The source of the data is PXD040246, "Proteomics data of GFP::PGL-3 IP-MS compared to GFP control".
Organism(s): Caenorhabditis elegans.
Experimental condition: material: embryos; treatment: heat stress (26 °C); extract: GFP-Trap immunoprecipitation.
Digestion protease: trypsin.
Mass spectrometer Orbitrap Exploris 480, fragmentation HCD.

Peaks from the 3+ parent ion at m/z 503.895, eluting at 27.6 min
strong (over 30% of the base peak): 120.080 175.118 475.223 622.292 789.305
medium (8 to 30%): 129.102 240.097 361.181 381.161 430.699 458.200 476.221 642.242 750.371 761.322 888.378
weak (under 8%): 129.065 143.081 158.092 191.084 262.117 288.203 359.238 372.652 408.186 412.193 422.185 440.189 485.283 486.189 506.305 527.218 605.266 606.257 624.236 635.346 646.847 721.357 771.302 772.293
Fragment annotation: 175.118 y1 | 361.181 y3 | 475.223 y4 | 622.292 y5 | 721.357 y6 | 440.189 b4 | 527.218 b5 | 642.242 b6 | 789.305 b7 | 888.378 b8 | 158.092 y1-NH3 | 458.200 y4-NH3 | 605.266 y5-NH3 | 624.236 b6-H2O | 771.302 b7-H2O | 772.293 b7-NH3 | 412.193 a4 | 761.322 a7 | 262.117 FN internal | 120.080 imm. F
Peptide call: STNHSDFVFNADR
Reliability: 99%
Modified residues: none; Chemical formula: C64H92N20O23; Share of listed intensity explained: 76%; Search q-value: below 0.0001; Taxon: Caenorhabditis elegans; Residues the ladder does not order: S1-H4, A11-D12